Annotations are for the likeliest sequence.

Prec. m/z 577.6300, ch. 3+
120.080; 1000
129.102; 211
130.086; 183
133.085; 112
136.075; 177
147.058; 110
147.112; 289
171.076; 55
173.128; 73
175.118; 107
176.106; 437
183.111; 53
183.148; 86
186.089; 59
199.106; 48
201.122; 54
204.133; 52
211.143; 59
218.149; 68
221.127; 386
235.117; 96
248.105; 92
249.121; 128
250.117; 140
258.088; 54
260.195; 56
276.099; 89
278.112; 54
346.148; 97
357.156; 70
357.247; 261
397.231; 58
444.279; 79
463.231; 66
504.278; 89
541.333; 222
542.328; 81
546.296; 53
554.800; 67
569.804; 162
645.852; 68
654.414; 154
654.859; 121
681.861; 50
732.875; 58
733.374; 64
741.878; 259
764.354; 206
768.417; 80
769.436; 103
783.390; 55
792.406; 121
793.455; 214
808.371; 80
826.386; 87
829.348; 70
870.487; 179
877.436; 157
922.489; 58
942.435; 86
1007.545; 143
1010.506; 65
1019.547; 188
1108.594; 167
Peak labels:
y1 +K: 147.11
y2 +L: 260.20
y3 +P: 357.25
y4 +S: 444.28
y5 +P: 541.33
y6 +L: 654.41
y7 +D: 769.44
y8 +T: 870.49
y9 +H: 1007.55
y9^2+: 504.28
y10 +T: 1108.59
y10^2+: 554.80
y12^2+ +TV: 654.86
y13^2+ +C[Propionamide]: 741.88
y14^2+ +T: 792.41
b2 +FT: 249.12
y1-H2O: 129.10
y1-NH3: 130.09
y12-H2O^2+: 645.85
y13-H2O^2+: 732.88
a2: 221.13
int TV-CO: 173.13
int TV-H2O: 183.11
int LP-CO: 183.15
int TV: 201.12
int LP: 211.14
int TC[Propionamide]-CO: 248.11
int TC[Propionamide]-H2O: 258.09
int TC[Propionamide]: 276.10
imm. F: 120.08
y13-H2O^2+ isotope: 733.37
Candidates:
1) FTC[Propionamide]TVTHTDLPSPLK, 0.99
Error: -1.6 ppm
Intensity explained: 59%
Precursor neutral mass: 1729.868 Da
Order taken from the database: T4-V5

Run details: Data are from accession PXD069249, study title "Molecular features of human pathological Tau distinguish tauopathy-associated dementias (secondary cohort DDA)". Organism: Homo sapiens. Sample details: material: brain tissue, Brodmann area 39; extract: sarkosyl-insoluble fraction; clinical group: Pick's disease. Digestion protease: trypsin. Acquisition: HCD on Q Exactive HF.